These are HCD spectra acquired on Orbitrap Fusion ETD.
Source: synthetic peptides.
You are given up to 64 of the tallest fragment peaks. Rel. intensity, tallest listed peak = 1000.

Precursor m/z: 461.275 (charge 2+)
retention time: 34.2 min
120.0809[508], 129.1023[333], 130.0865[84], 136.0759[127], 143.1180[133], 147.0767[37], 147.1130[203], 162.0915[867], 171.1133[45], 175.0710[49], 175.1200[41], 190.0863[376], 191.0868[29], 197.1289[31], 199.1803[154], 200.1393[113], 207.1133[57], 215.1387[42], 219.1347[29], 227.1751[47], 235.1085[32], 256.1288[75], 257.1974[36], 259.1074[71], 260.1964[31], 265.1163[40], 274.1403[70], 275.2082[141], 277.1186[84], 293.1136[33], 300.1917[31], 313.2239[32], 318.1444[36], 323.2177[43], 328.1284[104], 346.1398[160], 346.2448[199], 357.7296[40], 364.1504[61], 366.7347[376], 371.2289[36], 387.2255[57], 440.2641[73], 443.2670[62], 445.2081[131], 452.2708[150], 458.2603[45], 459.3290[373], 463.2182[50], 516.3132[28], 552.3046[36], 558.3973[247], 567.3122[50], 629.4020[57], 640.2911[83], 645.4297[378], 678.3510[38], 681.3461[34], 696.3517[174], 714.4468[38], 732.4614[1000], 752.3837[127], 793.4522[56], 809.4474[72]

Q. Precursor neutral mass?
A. From (m/z − 1.00728) × 2 we get 920.535 Da.

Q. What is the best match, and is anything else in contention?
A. [+42.0106]-FSSVIAKK
Confidence: highly likely, 90%

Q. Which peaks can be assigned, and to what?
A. imm(F) at 120.0809 | y1-H2O+ at 129.1023 | y1-NH3+ at 130.0865 | int SS-CO at 147.0767 | y1+ at 147.1130 | a1+ at 162.0915 | int SS at 175.0710 | b1+ at 190.0863 | int AK at 200.1393 | int SSV-H2O at 256.1288 | y2-H2O+ at 257.1974 | b2-H2O+ at 259.1074 | int SSV at 274.1403 | y2+ at 275.2082 | b2+ at 277.1186 | int SVI at 300.1917 | int IAK at 313.2239 | y6++ at 323.2177 | b3-H2O+ at 346.1398 | y3+ at 346.2448 | y7-H2O++ at 357.7296 | b3+ at 364.1504 | y7++ at 366.7347 | int SVIA at 371.2289 | int SSVI at 387.2255 | b4-H2O+ at 445.2081 | precursor-H2O++ at 452.2708 | y4+ at 459.3290 | b4+ at 463.2182 | y5+ at 558.3973 | y6+ at 645.4297 | y7-H2O+ at 714.4468 | y7+ at 732.4614

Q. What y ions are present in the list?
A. y1, y2, y3, y4, y5, y6 and y7.

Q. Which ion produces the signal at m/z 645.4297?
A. m/z 645.4297 is y6+: the last 6 residues (SVIAKK), charge 1+.

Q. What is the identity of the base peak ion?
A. It is y7+ at m/z 732.4614: the last 7 residues (SSVIAKK), charge 1+.